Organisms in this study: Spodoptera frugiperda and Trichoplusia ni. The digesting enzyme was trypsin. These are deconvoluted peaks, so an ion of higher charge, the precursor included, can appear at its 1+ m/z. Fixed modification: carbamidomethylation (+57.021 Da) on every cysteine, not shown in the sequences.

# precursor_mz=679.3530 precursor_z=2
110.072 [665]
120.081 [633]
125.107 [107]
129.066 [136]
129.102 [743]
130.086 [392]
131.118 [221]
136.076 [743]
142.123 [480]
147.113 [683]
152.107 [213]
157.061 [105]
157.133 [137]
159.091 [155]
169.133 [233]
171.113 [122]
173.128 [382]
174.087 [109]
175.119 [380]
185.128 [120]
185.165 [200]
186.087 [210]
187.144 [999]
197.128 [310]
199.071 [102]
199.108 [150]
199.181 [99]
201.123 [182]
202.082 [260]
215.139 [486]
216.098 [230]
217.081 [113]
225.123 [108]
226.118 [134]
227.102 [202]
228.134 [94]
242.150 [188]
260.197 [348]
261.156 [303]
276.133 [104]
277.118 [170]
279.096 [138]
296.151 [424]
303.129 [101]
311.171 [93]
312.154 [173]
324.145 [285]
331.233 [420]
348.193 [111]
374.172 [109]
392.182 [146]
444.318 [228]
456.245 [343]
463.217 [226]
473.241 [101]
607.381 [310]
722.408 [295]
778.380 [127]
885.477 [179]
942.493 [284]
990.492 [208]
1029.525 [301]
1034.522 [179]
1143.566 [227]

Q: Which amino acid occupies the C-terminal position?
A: K = lysine.

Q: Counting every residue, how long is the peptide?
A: Number of residues: 12.

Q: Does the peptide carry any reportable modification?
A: None.

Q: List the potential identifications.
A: LTNSGYDYLALK 0.99

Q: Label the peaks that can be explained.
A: 147.113 is y1 | 260.197 is y2 | 331.233 is y3 | 444.318 is y4 | 607.381 is y5 | 722.408 is y6 | 885.477 is y7 | 942.493 is y8 | 1029.525 is y9 | 1143.566 is y10 | 215.139 is b2 | 129.102 is y1-H2O | 130.086 is y1-NH3 | 197.128 is b2-H2O | 311.171 is b3-H2O | 312.154 is b3-NH3 | 187.144 is a2 | 303.129 is int(TNS) | 348.193 is int(YLA) | 392.182 is int(DYL) | 463.217 is int(DYLA) | 136.076 is immonium Y